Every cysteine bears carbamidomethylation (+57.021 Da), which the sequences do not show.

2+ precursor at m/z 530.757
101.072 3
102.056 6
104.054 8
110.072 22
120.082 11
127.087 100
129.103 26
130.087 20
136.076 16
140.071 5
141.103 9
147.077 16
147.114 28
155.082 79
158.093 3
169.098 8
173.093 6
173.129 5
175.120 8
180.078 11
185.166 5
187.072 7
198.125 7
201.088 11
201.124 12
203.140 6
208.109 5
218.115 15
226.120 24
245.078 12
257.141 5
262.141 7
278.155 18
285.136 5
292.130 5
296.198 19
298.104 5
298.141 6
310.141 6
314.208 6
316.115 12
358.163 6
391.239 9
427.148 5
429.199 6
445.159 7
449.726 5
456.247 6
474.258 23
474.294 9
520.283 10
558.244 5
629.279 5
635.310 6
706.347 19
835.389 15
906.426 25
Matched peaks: a2 127.087; b2 155.082; y1 147.114; y1-H2O 129.103; y8 906.426; b3 226.120; y1-NH3 130.087; y6 706.347; y2 278.155; y7 835.389; int EAD 316.115; int DE 245.078; int AE 201.088; y4 520.283; y3 391.239; int PA-CO 141.103; int PA 169.098; imm(M) 104.054; a3 198.125; int EADE 445.159; int AD 187.072; int DEL 358.163; imm(E) 102.056; y5 635.310; int ADEL 429.199; int PAE 298.141; int AE-CO 173.093; int EAD-H2O 298.104; b3-H2O 208.109
Possible identities: {"GPAEADELMK": "99%"}
Protein match: Glucose-6-phosphate 1-dehydrogenase (G6PD, F7DMG5)
Protein positions: 528-537

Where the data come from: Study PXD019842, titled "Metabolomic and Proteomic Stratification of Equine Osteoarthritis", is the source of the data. The sample was obtained from Equus caballus. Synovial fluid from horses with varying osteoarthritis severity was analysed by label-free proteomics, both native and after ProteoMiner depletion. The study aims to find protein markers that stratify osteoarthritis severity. Cleavage enzyme: trypsin. Source instrument: Q Exactive.